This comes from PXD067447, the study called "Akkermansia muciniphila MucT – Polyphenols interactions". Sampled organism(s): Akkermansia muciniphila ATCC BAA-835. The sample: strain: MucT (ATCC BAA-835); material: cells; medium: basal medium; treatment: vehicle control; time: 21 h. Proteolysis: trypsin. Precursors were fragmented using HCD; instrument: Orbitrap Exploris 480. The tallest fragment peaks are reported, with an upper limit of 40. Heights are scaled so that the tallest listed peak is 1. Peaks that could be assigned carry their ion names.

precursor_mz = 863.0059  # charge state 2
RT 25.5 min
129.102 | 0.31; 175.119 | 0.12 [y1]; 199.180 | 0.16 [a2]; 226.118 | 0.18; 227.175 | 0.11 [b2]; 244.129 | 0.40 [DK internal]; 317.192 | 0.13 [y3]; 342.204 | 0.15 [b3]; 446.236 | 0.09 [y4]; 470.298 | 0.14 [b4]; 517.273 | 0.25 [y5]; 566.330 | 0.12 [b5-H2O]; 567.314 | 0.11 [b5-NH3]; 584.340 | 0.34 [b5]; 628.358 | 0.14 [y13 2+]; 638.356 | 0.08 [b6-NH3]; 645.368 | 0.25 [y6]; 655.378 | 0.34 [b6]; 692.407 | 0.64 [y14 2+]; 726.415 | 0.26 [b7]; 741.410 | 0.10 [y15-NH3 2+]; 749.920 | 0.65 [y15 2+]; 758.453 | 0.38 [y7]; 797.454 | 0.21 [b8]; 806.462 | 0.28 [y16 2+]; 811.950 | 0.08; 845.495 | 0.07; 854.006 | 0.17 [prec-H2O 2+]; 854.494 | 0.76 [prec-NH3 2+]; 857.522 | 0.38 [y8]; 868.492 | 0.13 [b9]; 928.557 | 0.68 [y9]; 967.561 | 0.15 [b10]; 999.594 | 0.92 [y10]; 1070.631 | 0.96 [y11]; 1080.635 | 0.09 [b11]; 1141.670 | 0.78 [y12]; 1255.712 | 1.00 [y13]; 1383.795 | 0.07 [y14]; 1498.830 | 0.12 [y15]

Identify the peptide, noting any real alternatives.
ILDKNAAAAVLKAEAAR
ID confidence: 99%